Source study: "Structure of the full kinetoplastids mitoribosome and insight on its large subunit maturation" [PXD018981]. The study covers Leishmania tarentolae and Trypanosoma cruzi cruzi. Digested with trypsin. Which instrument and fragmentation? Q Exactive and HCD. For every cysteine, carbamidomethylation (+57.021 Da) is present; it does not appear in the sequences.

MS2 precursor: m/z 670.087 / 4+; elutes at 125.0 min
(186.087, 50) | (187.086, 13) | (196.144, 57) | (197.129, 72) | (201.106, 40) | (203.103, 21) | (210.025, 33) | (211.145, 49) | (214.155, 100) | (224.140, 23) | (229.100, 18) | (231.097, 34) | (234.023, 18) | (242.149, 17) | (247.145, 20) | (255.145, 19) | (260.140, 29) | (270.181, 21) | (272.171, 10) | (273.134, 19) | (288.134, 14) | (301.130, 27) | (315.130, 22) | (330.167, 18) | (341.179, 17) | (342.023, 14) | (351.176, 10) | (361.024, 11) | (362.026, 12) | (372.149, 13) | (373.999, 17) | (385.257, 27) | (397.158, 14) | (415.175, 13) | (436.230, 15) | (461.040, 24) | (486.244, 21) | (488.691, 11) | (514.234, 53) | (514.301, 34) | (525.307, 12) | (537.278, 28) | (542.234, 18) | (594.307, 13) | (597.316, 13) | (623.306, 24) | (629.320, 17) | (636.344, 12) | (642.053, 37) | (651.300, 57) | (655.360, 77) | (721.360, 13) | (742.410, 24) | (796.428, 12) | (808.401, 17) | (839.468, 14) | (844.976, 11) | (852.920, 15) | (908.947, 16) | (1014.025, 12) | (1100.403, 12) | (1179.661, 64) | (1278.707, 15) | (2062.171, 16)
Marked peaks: 651.300 [b5], 514.234 [b4], 514.301 [y4], 385.257 [y3], 301.130 [b2], 623.306 [a5], 742.410 [y6], 486.244 [a4], 273.134 [a2], 255.145 [y2-NH3], 629.320 [y5], 908.947 [y15++], 397.158 [b3-H2O], 415.175 [b3], 721.360 [y12++], 796.428 [y7-NH3], 1014.025 [y17++], 351.176 [int. NVH], 272.171 [y2]
Ranking:
1) HYNVHPLIFDDRGYHALDELPR | 99%
PTMs: none
Formula: C122H177N35O34
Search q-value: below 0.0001
Protein match: TRUD domain-containing protein (LtaPh_1112700, A0A640KAZ6)
Position in protein: 217-238
Organism: Leishmania tarentolae
Probably co-isolated: QIPMSMWVDHQHNDFGDVTFNR, charge 4, m/z 669.30; its peaks: 242.149 [b2], 436.230 [y3], 537.278 [y4], 636.344 [y5], 808.401 [y7]